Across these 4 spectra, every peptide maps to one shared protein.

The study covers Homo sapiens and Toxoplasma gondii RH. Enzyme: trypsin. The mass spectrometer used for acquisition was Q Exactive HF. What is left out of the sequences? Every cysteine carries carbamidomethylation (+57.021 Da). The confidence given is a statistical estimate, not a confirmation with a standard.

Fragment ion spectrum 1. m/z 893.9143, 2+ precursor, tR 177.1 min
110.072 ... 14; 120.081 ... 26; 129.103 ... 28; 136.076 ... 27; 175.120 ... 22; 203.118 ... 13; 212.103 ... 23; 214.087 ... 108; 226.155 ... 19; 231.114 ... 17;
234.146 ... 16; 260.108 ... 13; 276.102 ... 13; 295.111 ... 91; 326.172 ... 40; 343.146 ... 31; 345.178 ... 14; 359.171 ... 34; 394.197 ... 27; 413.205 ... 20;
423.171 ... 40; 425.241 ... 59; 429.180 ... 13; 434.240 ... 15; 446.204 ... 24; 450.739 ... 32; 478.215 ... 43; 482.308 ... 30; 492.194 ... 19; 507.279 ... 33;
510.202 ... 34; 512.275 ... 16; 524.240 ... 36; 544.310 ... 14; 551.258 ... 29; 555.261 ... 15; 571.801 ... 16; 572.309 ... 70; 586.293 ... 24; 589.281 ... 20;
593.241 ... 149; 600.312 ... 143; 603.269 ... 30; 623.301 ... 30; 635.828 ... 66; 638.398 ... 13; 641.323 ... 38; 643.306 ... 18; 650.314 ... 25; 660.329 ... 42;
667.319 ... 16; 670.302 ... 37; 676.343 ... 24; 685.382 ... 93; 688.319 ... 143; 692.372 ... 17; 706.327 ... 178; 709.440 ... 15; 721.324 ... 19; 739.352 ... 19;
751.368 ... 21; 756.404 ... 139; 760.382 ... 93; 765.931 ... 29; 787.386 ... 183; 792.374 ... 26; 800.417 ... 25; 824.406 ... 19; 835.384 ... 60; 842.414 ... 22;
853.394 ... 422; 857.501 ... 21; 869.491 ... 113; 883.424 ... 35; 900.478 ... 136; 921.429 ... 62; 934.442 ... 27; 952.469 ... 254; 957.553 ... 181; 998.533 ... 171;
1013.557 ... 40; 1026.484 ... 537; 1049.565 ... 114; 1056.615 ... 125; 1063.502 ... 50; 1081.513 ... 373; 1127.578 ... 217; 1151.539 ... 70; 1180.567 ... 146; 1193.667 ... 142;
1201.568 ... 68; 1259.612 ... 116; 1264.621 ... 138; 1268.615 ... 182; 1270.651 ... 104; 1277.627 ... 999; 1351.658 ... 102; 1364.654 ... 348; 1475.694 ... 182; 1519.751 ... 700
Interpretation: FM[Oxidation]QSPVEVFIDDESK
Assignment confidence: 0.99
Marked peaks: 1277.63 (y11), 853.39 (y7), 1081.51 (b9), 1364.65 (y12), 952.47 (y8), 1475.69 (y13-NH3), 706.33 (b6), 593.24 (y5), 1180.57 (y10), 688.32 (b6-H2O), 1259.61 (y11-H2O), 295.11 (b2), 572.31 (int. PVEVF), 835.38 (y7-H2O), 425.24 (int. PVEV), 1063.50 (b9-H2O), 478.22 (y4), 326.17 (int. PVE), 423.17 (b3), 359.17 (b3-CH4SO), 510.20 (b4), 129.10 (y1-H2O), 934.44 (b8), 120.08 (F immonium), 446.20 (b4-CH4SO), 413.21 (int. SPVE), 492.19 (b4-H2O), 231.11 (b2-CH4SO), 234.15 (y2), 345.18 (y3-H2O), 276.10 (int. M[Oxidation]Q)

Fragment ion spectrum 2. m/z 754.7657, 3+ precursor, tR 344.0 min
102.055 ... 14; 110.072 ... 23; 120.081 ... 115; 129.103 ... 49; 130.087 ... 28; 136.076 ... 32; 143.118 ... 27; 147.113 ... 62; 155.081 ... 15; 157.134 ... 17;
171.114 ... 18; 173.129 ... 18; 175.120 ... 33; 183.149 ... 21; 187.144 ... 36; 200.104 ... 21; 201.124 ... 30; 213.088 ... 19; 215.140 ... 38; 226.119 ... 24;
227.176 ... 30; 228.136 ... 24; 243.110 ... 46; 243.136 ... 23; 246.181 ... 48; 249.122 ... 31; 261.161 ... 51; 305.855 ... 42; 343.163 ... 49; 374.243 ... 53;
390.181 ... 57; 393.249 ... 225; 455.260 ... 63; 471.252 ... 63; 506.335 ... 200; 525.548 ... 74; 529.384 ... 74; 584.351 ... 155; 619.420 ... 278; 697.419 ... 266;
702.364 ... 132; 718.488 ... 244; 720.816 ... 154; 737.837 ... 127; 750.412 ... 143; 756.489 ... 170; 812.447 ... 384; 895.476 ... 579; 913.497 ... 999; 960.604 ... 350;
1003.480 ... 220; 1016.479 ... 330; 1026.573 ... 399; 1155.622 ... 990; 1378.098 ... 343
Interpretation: KLNDLLDTLEFNQVIIFVK
Assignment confidence: 0.99
Marked peaks: 913.50 (b8), 1155.62 (b10), 895.48 (b8-H2O), 1026.57 (b9), 812.45 (b7), 960.60 (y8), 619.42 (y5), 697.42 (b6), 718.49 (y6), 393.25 (y3), 506.34 (y4), 584.35 (b5), 120.08 (F immonium), 471.25 (b4), 455.26 (int. NQVI), 147.11 (y1), 374.24 (int. IIF), 261.16 (int. IF), 129.10 (y1-H2O), 343.16 (int. LND), 246.18 (y2), 243.11 (int. NQ), 215.14 (int. TL), 187.14 (int. TL-CO), 227.18 (int. LL), 130.09 (y1-NH3), 228.14 (int. LN), 243.14 (int. LE), 102.06 (E immonium)

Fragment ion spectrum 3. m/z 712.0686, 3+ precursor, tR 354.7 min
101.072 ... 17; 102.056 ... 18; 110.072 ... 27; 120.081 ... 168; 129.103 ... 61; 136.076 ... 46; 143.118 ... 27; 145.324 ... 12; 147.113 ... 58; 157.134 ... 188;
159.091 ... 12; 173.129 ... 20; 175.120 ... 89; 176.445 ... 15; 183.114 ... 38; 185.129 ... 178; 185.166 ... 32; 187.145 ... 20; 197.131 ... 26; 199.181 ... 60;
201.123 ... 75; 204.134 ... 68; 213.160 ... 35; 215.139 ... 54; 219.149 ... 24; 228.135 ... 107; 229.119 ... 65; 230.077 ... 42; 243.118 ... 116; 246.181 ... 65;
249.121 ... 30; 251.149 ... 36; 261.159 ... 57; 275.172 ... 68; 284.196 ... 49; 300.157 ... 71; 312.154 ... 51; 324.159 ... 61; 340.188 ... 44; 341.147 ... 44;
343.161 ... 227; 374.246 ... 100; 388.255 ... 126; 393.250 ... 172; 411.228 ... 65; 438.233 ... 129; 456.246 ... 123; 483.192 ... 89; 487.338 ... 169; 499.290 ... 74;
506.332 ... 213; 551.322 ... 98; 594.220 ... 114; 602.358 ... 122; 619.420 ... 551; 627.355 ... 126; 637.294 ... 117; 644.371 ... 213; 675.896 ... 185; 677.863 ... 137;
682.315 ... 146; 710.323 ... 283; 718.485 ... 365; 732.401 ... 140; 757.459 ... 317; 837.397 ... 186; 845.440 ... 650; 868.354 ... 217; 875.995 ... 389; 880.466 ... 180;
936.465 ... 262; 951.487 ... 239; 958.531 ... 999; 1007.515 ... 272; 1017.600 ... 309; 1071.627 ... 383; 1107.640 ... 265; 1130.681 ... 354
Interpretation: LNDLLDTLEFNQVIIFVK
Assignment confidence: 0.99
Marked peaks: 619.42 (y5), 718.49 (y6), 1107.64 (y9), 343.16 (b3), 506.33 (y4), 880.47 (b8-H2O), 393.25 (y3), 120.08 (F immonium), 438.23 (b4-H2O), 456.25 (b4), 228.14 (b2), 374.25 (int. IIF), 551.32 (b5-H2O), 246.18 (y2), 129.10 (y1-H2O), 147.11 (y1), 197.13 (y3++), 102.06 (E immonium), 101.07 (Q immonium)

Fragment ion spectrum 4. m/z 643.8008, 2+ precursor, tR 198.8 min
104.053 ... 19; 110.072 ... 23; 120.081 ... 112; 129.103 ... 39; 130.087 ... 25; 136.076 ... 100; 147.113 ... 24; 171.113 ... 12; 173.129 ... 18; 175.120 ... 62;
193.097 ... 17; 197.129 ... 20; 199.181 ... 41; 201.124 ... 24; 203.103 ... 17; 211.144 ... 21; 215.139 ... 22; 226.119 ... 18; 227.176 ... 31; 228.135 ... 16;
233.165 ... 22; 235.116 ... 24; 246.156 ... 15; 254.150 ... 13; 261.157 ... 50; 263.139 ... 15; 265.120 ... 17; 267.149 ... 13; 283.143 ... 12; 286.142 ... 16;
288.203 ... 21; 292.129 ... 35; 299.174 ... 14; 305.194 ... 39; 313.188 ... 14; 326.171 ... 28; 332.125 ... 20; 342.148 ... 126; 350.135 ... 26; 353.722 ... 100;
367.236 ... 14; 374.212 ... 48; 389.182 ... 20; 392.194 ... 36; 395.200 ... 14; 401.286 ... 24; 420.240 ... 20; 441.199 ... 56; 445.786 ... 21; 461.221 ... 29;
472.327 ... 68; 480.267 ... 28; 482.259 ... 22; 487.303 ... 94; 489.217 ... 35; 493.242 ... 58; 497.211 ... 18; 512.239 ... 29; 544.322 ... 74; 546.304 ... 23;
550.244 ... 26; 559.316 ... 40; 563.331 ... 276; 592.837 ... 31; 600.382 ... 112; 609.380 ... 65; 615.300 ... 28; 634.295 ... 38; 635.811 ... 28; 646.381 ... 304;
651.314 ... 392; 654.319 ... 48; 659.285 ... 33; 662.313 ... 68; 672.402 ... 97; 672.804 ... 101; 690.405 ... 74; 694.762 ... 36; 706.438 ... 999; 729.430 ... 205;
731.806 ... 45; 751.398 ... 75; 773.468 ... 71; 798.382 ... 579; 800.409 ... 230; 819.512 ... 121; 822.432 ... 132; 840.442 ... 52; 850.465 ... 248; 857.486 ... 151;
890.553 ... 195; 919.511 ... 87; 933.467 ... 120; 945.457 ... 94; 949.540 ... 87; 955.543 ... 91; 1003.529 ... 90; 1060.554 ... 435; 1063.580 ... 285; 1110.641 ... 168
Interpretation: [Gln->pyro-Glu]-QVMFFSATMNK
Assignment confidence: 0.99
Marked peaks: 798.38 (y7), 651.31 (y6), 342.15 (b3), 120.08 (F immonium), 945.46 (y8), 493.24 (y4), 261.16 (y2), 129.10 (y1-H2O), 634.30 (y6-NH3), 392.19 (y3), 489.22 (b4), 461.22 (a4), 130.09 (y1-NH3), 147.11 (y1), 104.05 (M immonium), 193.10 (b2-H2O)

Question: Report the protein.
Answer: RNA helicase (BN1205_037430, B9Q0C6, Toxoplasma gondii).

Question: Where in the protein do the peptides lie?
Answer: QVMFFSATMNK (231-241), FMQSPVEVFIDDESK (250-264), KLNDLLDTLEFNQVIIFVK (285-303), LNDLLDTLEFNQVIIFVK (286-303).

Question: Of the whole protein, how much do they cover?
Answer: Coverage 10% (45/434 residues).